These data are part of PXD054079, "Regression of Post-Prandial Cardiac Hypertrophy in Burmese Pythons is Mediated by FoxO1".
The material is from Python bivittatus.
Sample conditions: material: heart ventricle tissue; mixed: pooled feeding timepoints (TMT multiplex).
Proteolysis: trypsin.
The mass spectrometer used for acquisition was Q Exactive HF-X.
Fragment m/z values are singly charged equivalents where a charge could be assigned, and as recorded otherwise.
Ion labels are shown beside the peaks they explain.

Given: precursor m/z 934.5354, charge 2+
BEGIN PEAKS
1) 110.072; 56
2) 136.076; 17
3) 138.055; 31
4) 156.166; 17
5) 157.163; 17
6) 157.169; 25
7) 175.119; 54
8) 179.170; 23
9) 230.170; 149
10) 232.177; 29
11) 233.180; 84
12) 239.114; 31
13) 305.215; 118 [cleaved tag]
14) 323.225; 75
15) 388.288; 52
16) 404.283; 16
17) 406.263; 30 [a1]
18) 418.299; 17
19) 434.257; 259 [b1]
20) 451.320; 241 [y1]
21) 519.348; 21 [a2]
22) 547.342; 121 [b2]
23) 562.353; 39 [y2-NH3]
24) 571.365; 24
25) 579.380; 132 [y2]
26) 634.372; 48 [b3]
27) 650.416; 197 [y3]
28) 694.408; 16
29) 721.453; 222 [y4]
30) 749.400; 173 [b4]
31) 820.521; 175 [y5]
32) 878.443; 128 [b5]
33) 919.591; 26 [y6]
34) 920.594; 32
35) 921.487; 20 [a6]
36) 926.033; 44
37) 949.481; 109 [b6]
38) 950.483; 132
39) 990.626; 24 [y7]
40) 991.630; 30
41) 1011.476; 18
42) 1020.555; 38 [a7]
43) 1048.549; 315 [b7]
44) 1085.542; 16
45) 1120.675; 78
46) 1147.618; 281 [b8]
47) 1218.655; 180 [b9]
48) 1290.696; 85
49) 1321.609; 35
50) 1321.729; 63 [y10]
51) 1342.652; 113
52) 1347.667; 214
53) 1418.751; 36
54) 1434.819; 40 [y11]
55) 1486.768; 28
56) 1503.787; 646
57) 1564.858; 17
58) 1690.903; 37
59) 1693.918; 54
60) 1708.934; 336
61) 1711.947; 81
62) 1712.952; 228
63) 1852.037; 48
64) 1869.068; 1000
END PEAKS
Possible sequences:
- [+304.2071]-EISDEAVVAAQK[+304.2071] | 0.99
Theoretical neutral mass: 1867.0548 Da | Share of listed intensity explained: 43% | Backbone bonds with an ion: 11 of 11 | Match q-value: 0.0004 | Organism: Python bivittatus | Observed mass: 1867.056 Da